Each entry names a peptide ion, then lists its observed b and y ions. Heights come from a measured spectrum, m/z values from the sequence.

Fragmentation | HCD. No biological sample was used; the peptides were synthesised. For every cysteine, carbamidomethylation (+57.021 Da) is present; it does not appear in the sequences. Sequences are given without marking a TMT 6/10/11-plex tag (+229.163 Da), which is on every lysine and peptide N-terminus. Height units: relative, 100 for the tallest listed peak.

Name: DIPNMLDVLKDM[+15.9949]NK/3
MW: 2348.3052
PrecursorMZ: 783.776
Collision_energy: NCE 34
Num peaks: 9
345.197 83 b1
376.276 17 y1
458.281 100 b2
637.354 17 y3
661.399 67 y7++
799.473 33 b10++
856.987 50 b11++
946.523 50 y12++
1028.528 33 b7

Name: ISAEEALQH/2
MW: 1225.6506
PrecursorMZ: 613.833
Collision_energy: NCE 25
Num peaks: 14
156.077 100 y1
284.135 17 y2
343.254 6 b1
397.219 6 y3
430.286 2 b2
468.257 6 y4
501.323 2 b3
597.299 3 y5
630.366 7 b4
759.409 18 b5
830.446 40 b6
884.411 3 y8
943.530 47 b7
1071.588 71 b8

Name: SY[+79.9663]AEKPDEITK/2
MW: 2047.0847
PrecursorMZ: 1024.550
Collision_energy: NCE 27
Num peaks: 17
376.276 36 y1
477.323 29 y2
590.407 25 y3
644.897 9 y7++
665.328 7 b7++
719.450 99 y4
744.937 7 y9++
760.312 42 b4
836.915 7 b10++
866.452 7 y10++
931.530 100 y6
1117.569 78 b5
1288.788 26 y7
1329.649 71 b7
1417.830 9 y8
1458.692 11 b8
1571.776 14 b9

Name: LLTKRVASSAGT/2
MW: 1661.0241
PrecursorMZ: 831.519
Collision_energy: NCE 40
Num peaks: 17
120.066 7 y1
177.087 7 y2
248.124 3 y3
343.254 100 b1
456.338 50 b2
557.386 24 b3
585.410 3 b6++
620.929 10 b7++
660.396 6 y11++
664.445 9 b8++
707.961 16 b9++
743.479 13 b10++
748.395 12 y8
771.990 12 b11++
1105.653 6 y9
1206.700 11 y10
1319.784 15 y11

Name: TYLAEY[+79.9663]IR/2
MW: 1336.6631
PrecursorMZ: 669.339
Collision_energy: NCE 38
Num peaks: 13
175.119 100 y1
288.203 10 y2
331.218 45 b1
494.281 32 b2
531.233 20 y3
607.365 33 b3
678.402 26 b4
731.312 20 y5
807.445 38 b5
844.396 13 y6
1007.460 18 y7
1050.475 16 b6
1163.559 9 b7

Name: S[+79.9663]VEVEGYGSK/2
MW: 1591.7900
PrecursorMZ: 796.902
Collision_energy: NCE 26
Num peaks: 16
376.276 40 y1
397.169 40 b1
463.308 19 y2
496.237 4 b2
520.329 49 y3
625.280 29 b3
683.393 19 y4
724.348 22 b4
740.414 100 y5
853.391 26 b5
869.457 52 y6
910.412 6 b6
968.525 39 y7
1073.475 6 b7
1097.568 28 y8
1196.636 30 y9

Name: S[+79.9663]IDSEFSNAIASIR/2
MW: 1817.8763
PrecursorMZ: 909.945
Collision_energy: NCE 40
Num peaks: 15
175.119 100 y1
288.203 19 y2
375.235 13 y3
397.169 33 b1
446.272 22 y4
559.356 10 y5
625.280 15 b3
630.393 16 y6
744.436 15 y7
831.468 20 y8
841.354 8 b5
978.537 34 y9
988.423 8 b6
1107.579 14 y10
1194.611 72 y11

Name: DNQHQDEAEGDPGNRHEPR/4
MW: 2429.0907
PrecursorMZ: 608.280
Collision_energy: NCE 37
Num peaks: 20
175.119 8 y1
272.172 49 y2
345.197 4 b1
362.682 8 b4++
426.712 11 b5++
459.240 5 b2
481.749 100 y8++
484.225 16 b6++
538.273 4 y4
548.746 16 b7++
567.774 2 y10++
584.265 7 b8++
587.299 26 b3
648.786 4 b9++
667.813 2 y12++
724.358 15 b4
732.335 3 y13++
734.811 7 b11++
789.848 3 y14++
853.878 2 y15++

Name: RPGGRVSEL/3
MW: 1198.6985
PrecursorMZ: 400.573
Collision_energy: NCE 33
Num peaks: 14
132.102 100 y1
193.639 84 b1++
261.145 3 y2
299.187 14 b4++
302.177 5 y5++
377.238 16 b5++
386.271 16 b1
407.725 22 y8++
426.772 5 b6++
470.288 8 b7++
534.809 11 b8++
660.367 5 y6
717.389 14 y7
814.442 41 y8

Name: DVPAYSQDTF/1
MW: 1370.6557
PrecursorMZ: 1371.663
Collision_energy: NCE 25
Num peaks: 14
345.197 36 b1
444.266 100 b2
510.219 2 y4
541.318 9 b3
597.251 2 y5
612.355 46 b4
760.315 3 y6
775.419 68 b5
862.451 29 b6
928.405 79 y8
990.509 24 b7
1027.473 16 y9
1105.536 82 b8
1206.584 27 b9